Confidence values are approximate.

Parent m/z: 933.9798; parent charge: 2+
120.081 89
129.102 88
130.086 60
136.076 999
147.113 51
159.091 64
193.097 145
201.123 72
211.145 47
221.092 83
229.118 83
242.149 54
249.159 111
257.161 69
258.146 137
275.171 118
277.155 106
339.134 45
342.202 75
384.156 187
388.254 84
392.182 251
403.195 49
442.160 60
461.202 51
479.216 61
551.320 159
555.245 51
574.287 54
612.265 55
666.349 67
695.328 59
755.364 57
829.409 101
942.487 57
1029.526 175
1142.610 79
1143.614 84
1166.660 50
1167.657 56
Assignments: 136.076 -> Y immonium, 392.182 -> internal YLD, 384.156 -> b3, 1029.526 -> y8, 551.320 -> y4, 193.097 -> a2, 258.146 -> y2-NH3, 275.171 -> y2, 249.159 -> internal YL-CO, 277.155 -> internal YL, 829.409 -> y6, 129.102 -> y1-H2O, 388.254 -> y3, 1143.614 -> y9 isotope, 221.092 -> b2, 229.118 -> internal LD, 1142.610 -> y9, 342.202 -> internal LDL, 201.123 -> internal LS, 257.161 -> y2-H2O, 666.349 -> y5, 479.216 -> internal SLYD, 442.160 -> internal YDY, 130.086 -> y1-NH3, 942.487 -> y7, 612.265 -> b5, 242.149 -> internal IQ, 555.245 -> internal YYLD, 147.113 -> y1
Peptide: GYYLDLLSLYDYIQK
Estimated probability: 99%
Not ruled out: nothing close
Modifications: none | Molecular formula: C90H131N17O26 | Monoisotopic mass: 1865.9451 Da | Precursor error: -0.0 ppm | Explained intensity: 86% | Bonds covered: 12 of 14 | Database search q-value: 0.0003 | Measured neutral mass: 1865.945 Da

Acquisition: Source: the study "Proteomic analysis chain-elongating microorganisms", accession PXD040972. Conditions of this sample: organism: Clostridium kluyveri-dominated enrichment culture; material: cell pellet; medium: mineral medium. Digestion of the proteins employed trypsin. MS/MS on Q Exactive, fragmentation by HCD.